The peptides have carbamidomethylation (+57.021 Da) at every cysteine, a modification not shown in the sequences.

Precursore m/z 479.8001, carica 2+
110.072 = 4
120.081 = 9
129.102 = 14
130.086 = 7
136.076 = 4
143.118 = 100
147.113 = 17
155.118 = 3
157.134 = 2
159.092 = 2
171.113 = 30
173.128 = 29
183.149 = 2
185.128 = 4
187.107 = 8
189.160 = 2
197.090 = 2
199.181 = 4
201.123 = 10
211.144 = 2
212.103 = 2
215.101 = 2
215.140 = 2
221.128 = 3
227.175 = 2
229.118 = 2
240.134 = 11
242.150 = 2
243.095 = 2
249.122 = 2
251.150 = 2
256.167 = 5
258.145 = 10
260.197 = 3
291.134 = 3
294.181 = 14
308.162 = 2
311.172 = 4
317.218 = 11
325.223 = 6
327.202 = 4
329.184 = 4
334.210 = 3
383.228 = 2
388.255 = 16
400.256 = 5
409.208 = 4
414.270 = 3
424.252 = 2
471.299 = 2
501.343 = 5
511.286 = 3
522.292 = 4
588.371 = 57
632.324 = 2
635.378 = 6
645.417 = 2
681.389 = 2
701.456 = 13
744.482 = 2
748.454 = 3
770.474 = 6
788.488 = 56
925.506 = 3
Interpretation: GLSISIAGLK, probability 0.99
Modifications: none
Formula: C43H79N11O13
Calculated mass: 957.5859 Da
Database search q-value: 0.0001
Protein's organism: Danio rerio
Fragment assignments: y1 at 147.113; y2 at 260.197; y3 at 317.218; y4 at 388.255; y5 at 501.343; y6 at 588.371; y7 at 701.456; y8 at 788.488; b2 at 171.113; b3 at 258.145; y1-H2O at 129.102; y1-NH3 at 130.086; y8-H2O at 770.474; b3-H2O at 240.134; b8-H2O at 681.389; a2 at 143.118; internal IA-CO at 157.134; internal LS-CO at 173.128; internal IA at 185.128; internal LS at 201.123; internal IAG at 242.150; internal SIAG at 329.184

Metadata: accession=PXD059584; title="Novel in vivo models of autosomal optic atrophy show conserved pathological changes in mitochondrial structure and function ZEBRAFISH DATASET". Species sampled: Danio rerio. Sample conditions: material: larval heads. Proteolysis was carried out with trypsin. Instrument | Q Exactive. Note that fragments of known charge are reported as if singly charged.